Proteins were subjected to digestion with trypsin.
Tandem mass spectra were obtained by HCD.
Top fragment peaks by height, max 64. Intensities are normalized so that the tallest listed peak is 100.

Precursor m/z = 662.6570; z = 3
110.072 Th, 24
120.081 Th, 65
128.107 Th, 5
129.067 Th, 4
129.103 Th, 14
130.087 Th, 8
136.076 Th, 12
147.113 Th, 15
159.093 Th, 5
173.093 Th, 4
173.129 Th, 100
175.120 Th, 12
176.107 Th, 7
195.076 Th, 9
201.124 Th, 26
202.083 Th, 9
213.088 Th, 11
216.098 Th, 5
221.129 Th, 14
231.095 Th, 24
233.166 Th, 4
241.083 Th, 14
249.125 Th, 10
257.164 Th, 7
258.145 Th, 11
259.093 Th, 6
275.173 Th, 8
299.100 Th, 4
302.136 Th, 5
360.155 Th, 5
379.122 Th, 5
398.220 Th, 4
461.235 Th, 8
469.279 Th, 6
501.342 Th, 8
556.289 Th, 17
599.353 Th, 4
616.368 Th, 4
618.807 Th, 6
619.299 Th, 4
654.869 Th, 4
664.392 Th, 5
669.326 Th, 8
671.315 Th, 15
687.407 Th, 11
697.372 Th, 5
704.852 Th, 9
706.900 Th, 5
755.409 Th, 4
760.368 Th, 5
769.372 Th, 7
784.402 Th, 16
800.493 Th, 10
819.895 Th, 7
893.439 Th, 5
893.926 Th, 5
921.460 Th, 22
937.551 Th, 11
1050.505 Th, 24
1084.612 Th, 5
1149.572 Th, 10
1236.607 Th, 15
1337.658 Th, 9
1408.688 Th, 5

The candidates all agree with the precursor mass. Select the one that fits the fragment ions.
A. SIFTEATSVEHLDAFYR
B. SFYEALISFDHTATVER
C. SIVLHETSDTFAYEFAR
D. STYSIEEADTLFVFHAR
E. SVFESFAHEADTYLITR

SIFTEATSVEHLDAFYR (A).

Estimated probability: 0.99
Fragment ions: a2 173.129; imm F 120.081; b2 201.124; imm H 110.072; y8 1050.505; y7 921.460; y4 556.289; y6 784.402; y5 671.315; y10 1236.607; internal FT-CO 221.129; y1 175.120; imm Y 136.076; y9 1149.572; internal FT 249.125; y11 1337.658; y12^2+ 704.852; y11^2+ 669.326; y7^2+ 461.235; y13^2+ 769.372; y14^2+ 819.895; y10^2+ 618.807; internal TEA 302.136; y12 1408.688; y13-H2O^2+ 760.368; internal AT 173.093